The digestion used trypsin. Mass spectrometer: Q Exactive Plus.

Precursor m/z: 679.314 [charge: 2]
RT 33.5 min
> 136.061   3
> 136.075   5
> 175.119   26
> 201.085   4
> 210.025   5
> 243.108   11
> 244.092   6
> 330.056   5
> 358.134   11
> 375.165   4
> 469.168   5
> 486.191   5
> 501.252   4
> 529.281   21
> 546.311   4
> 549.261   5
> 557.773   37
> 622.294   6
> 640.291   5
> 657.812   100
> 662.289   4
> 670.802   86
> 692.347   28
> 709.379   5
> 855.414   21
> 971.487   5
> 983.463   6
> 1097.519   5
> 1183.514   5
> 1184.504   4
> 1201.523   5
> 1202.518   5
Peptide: [+43.0058]-AENQYYGTGRR
Est. probability: 85%
Next best: anything else (confidence 15%)
Molecular formula: C56H84N20O20 | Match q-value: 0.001 | Order not fixed by the main ion series: G7-R10
Peak assignments: [(136.075, "immonium Y"), (175.119, "y1"), (243.108, "int. NQ"), (244.092, "b2"), (358.134, "b3"), (469.168, "b4-NH3"), (486.191, "b4"), (529.281, "y5-NH3"), (546.311, "y5"), (549.261, "y9-NH3(2+)"), (557.773, "y9(2+)"), (622.294, "y10(2+)"), (670.802, "p-NH3(2+)"), (692.347, "y6-NH3"), (709.379, "y6"), (855.414, "y7-NH3"), (983.463, "y8-NH3"), (1097.519, "y9-NH3"), (1183.514, "b10")]